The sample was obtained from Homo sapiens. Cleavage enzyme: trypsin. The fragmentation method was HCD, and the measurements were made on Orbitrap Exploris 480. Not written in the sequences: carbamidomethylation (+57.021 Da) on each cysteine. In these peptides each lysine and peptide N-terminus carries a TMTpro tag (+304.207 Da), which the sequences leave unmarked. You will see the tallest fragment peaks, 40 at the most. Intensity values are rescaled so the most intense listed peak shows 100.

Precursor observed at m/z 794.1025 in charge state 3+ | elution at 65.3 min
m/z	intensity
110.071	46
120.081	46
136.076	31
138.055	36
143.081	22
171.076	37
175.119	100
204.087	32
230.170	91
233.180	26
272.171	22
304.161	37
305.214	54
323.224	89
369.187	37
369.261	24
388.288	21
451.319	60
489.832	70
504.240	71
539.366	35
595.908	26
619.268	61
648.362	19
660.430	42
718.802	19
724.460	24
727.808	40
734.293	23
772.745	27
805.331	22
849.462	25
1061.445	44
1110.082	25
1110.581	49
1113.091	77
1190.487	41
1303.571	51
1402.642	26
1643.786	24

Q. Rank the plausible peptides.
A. KIQVLQ[Deamidated]QQADDAEER
Confidence in the match: 99%

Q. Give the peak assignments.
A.
175.119,y(1)
304.161,y(2)
305.214,tag ion
369.261,b(1)++
489.832,b(3)++
504.240,y(4)
539.366,b(4)++
595.908,b(5)++
619.268,y(5)
660.430,b(6)++
724.460,b(7)++
734.293,y(6)
805.331,y(7)
1061.445,y(9)
1190.487,y(10)
1303.571,y(11)
1402.642,y(12)
1643.786,y(14)

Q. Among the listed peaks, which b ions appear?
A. b1, b3, b4, b5, b6 and b7.

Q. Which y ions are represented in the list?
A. y1, y2, y4, y5, y6, y7, y9, y10, y11, y12 and y14.

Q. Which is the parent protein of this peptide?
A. Isoform 2 of Tropomyosin alpha-3 chain (TPM3, P06753-2), residues 13 to 27 (not unique: other genes encoding it, 1).

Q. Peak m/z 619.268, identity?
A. The annotation at m/z 619.268 is y(5), which stands for the last 5 residues (DAEER), charge 1+.